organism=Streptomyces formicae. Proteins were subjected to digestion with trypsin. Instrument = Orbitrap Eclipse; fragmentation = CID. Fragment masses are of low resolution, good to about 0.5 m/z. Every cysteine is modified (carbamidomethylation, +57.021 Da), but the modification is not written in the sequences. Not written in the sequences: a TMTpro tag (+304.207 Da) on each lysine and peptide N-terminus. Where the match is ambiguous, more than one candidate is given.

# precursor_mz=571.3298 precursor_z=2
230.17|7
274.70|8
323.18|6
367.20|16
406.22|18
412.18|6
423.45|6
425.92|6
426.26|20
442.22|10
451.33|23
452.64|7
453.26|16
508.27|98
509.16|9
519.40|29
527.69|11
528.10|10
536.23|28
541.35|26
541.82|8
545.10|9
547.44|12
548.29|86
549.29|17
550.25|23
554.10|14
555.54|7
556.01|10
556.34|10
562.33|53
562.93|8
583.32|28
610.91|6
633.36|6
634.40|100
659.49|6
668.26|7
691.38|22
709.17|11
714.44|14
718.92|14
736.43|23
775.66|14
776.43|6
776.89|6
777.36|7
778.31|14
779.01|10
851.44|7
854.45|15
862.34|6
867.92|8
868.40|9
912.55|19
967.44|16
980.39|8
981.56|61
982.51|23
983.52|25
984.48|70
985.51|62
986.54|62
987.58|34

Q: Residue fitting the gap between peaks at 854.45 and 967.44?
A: Here the gap is 112.99, a match for leucine or isoleucine (L/I) with its residue mass of 113.08.

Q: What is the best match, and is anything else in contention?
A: TIDGYLR
Confidence: 99%

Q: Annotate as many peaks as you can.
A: [(406.22, "b1"), (451.33, "y3"), (508.27, "y4"), (509.16, "y4 iso1"), (519.40, "b2"), (562.33, "prec-H2O++"), (634.40, "b3"), (691.38, "b4"), (736.43, "y6"), (854.45, "b5"), (967.44, "b6")]

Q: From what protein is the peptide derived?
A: Transcriptional regulator, TetR family (KY5_1173c, A0A291Q383), residues 92 to 98.